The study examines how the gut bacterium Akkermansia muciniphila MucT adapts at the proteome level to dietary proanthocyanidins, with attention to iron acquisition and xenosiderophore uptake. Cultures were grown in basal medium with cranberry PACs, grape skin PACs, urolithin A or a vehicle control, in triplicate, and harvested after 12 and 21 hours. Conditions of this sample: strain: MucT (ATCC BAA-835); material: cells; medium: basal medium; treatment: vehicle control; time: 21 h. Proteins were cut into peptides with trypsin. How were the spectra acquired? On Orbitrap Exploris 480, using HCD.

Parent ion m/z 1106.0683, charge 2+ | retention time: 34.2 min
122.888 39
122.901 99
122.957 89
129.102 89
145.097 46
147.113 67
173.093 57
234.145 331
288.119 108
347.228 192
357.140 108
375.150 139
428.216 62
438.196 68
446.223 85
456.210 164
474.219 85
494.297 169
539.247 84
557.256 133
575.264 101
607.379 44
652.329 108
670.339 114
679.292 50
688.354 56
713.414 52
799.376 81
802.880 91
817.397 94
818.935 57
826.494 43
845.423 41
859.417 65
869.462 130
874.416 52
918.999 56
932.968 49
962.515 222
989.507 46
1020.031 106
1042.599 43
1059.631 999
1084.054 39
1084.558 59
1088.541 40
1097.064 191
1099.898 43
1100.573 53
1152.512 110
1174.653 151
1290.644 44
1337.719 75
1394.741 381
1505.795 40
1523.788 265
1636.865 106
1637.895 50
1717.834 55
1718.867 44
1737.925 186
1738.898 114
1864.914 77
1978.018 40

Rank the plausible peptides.
TADSVTLEGYDPARQLFISK
Reliability: 99%

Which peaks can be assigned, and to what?
129.102 [y1-H2O], 145.097 [a2], 147.113 [y1], 173.093 [b2], 234.145 [y2], 288.119 [b3], 347.228 [y3], 357.140 [b4-H2O], 375.150 [b4], 446.223 [a5], 456.210 [b5-H2O], 474.219 [b5], 494.297 [y4], 557.256 [b6-H2O], 575.264 [b6], 607.379 [y5], 670.339 [b7-H2O], 688.354 [b7], 713.414 [int(PARQLF)], 799.376 [b8-H2O], 802.880 [b15 2+], 817.397 [b8], 818.935 [y14 2+], 859.417 [b16 2+], 869.462 [y15 2+], 874.416 [b9], 918.999 [y16 2+], 932.968 [b17 2+], 962.515 [y17 2+], 989.507 [b18 2+], 1020.031 [y18 2+], 1042.599 [y9-NH3], 1059.631 [y9], 1097.064 [p-H2O 2+], 1152.512 [b11], 1174.653 [y10], 1337.719 [y11], 1394.741 [y12], 1505.795 [y13-H2O], 1523.788 [y13], 1636.865 [y14], 1717.834 [b16], 1737.925 [y15], 1864.914 [b17], 1978.018 [b18]

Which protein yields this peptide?
Membrane protein insertase YidC (yidC, B2URJ4), residues 159 to 178.

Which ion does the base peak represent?
The signal at m/z 1059.631 is annotated y9: the last 9 residues (PARQLFISK), charge 1+.